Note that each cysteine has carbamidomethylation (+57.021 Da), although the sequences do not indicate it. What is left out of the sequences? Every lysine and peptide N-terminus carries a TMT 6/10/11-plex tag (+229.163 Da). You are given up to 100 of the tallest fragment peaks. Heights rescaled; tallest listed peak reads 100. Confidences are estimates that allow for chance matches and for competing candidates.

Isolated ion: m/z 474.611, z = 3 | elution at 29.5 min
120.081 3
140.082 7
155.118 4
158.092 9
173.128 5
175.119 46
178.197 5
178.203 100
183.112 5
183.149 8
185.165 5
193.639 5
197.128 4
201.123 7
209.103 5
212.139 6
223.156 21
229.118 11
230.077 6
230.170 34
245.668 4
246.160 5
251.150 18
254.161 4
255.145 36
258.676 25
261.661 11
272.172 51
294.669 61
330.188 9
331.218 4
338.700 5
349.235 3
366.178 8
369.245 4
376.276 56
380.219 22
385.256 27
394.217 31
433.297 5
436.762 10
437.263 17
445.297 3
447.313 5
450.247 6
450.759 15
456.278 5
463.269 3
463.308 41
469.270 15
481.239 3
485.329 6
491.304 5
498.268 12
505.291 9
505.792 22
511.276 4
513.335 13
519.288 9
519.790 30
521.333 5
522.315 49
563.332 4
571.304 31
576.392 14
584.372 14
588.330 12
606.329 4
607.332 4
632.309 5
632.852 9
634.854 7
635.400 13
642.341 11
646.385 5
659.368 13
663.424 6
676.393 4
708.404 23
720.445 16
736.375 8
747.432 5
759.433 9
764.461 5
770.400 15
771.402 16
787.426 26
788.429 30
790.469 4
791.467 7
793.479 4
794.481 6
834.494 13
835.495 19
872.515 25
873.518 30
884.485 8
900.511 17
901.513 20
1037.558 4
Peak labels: 175.119 y1 +R, 272.172 y2 +P, 385.256 y3 +I, 522.315 y4 +H, 261.661 y4(2+), 635.400 y5 +I, 834.494 y7 +AQ, 193.639 b1(2+) +R, 588.330 b3 +SD, 294.669 b3(2+), 659.368 b4 +A, 330.188 b4(2+), 787.426 b5 +Q, 394.217 b5(2+), 900.511 b6 +I, 450.759 b6(2+), 519.288 b7(2+) +H, 158.092 y1-NH3, 254.161 y2-H2O, 255.145 y2-NH3, 505.291 y4-NH3, 456.278 b2-NH3, 571.304 b3-NH3, 642.341 b4-NH3, 770.400 b5-NH3, 759.433 a5, 872.515 a6, 450.247 internal AQIH, 230.170 whole tag
Best candidate: RSDAQIHIPR (almost certain)
Modifications: only the fixed ones
Chemical formula: C58[13C]4H105N20[15N]O17
Share of listed intensity explained: 42%
Cleavages seen: 8 of 9
Protein's organism: Mus musculus
Observed mass: 1420.811 Da
Order not fixed by the main ion series: S2-D3

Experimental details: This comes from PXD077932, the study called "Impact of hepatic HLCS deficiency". Source organism: Mus musculus. Conditions of this sample: run type: fraction series; material: liver; genotype: Hlcs floxed; time: 24 h fasted; tmt mix: eGFP-injected control and iCre-injected Hlcs liver knockout; fraction: 20. The proteins had been digested by trypsin. Acquired on Orbitrap Fusion Lumos with HCD.